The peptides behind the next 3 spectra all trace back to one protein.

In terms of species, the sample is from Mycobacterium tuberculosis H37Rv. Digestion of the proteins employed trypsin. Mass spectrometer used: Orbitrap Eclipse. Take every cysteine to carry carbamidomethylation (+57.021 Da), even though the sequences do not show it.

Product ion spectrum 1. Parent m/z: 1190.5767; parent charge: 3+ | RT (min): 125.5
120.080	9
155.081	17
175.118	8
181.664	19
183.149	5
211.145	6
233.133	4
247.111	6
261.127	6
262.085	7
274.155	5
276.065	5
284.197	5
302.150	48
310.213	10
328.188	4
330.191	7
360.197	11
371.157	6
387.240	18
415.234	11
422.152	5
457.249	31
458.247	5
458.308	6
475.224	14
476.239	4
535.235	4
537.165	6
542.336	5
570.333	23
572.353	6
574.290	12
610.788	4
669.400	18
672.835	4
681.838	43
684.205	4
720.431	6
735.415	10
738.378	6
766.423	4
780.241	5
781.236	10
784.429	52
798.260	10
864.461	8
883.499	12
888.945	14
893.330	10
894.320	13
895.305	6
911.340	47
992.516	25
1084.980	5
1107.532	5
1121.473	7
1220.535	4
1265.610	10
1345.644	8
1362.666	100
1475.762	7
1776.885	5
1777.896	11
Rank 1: TCDCFNIPIVM[Oxidation]LVDVPGFLPGTDQEYNGIIR (99%)
Assignments:
- y1 +R, 175.118
- y4 +GII, 458.308
- y5 +N, 572.353
- y6 +Y, 735.415
- y7 +E, 864.461
- y8 +Q, 992.516
- y9 +D, 1107.532
- y11 +GT, 1265.610
- y12 +P, 1362.666
- y12^2, 681.838
- y13 +L, 1475.762
- y13^2, 738.378
- y16 +PGF, 1776.885
- y16^2, 888.945
- b2 +TC, 262.085
- b5 +DCF, 684.205
- b6 +N, 798.260
- b7 +I, 911.340
- b9 +PI, 1121.473
- b10 +V, 1220.535
- y12-NH3, 1345.644
- y12-H2O^2, 672.835
- b6-H2O, 780.241
- b6-NH3, 781.236
- b7-H2O, 893.330
- b7-NH3, 894.320
- int PG, 155.081
- int IP-CO, 183.149
- int IP, 211.145
- int M[Oxidation]L-CO, 233.133
- int VM[Oxidation], 247.111
- int M[Oxidation]L, 261.127
- int CD, 276.065
- int GII, 284.197
- int PGF, 302.150
- int PIV, 310.213
- int LVD, 328.188
- int IVM[Oxidation], 360.197
- int PGTD, 371.157
- int PGFL, 415.234
- int CFN, 422.152
- int PIVM[Oxidation], 457.249
- int M[Oxidation]LVD, 475.224
- int CFNI, 535.235
- int PIVM[Oxidation]L, 570.333
- int PIVM[Oxidation]LV, 669.400
- immonium F, 120.080

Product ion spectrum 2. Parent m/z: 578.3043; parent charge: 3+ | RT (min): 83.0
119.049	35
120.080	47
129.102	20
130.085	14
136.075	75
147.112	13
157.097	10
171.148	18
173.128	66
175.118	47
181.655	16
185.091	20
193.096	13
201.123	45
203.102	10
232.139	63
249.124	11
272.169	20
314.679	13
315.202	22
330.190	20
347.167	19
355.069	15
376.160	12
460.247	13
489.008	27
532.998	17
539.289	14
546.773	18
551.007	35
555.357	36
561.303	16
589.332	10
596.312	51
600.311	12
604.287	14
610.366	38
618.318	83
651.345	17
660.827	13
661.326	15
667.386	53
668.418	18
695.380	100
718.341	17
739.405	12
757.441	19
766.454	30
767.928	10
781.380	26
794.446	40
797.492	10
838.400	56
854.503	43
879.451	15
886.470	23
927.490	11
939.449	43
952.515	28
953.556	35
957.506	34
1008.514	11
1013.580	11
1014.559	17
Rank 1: RPLGDGVVTGYGTIDGR (99%)
Assignments:
- y1 +R, 175.118
- y2 +G, 232.139
- y3 +D, 347.167
- y4 +I, 460.247
- y6 +GT, 618.318
- y7 +Y, 781.380
- y8 +G, 838.400
- y9 +T, 939.449
- b5, 539.289
- b6 +G, 596.312
- b7 +V, 695.380
- b8 +V, 794.446
- b10 +TG, 952.515
- y6-H2O, 600.311
- a7, 667.386
- a8, 766.454
- immonium Y, 136.075

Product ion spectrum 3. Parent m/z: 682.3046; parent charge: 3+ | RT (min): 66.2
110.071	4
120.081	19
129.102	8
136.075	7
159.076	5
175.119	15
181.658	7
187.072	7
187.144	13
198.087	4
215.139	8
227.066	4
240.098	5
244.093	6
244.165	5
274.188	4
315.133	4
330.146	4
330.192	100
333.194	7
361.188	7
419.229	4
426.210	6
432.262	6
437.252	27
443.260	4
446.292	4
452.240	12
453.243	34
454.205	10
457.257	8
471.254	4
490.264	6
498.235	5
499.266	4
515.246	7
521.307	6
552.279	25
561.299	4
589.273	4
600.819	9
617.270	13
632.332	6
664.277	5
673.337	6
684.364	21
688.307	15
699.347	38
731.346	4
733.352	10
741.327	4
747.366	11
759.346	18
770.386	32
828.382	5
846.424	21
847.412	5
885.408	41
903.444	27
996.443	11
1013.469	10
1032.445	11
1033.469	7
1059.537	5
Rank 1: SGTAHYAASGEQDAFDYVR (99%)
Assignments:
- y1 +R, 175.119
- y2 +V, 274.188
- y3 +Y, 437.252
- y4 +D, 552.279
- y5 +F, 699.347
- y6 +A, 770.386
- y7 +D, 885.408
- y8 +Q, 1013.469
- b5, 454.205
- b6 +Y, 617.270
- b7 +A, 688.307
- b8 +A, 759.346
- b11 +SGE, 1032.445
- y8-NH3, 996.443
- y8-H2O^2, 498.235
- b8-H2O, 741.327
- a5, 426.210
- a6, 589.273
- a8, 731.346
- int GT, 159.076
- int GE, 187.072
- int QD, 244.093
- int GEQ, 315.133
- immonium H, 110.071
- immonium F, 120.081
- immonium Y, 136.075

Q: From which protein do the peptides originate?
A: Biotin-dependent acetyl-/propionyl-coenzyme A carboxylase beta5 subunit (accD5, P9WQH7).

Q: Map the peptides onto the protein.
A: RPLGDGVVTGYGTIDGR (92-108), SGTAHYAASGEQDAFDYVR (245-263), TCDCFNIPIVMLVDVPGFLPGTDQEYNGIIR (377-407).

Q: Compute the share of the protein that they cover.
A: 67 of 548 amino acid residues (12%).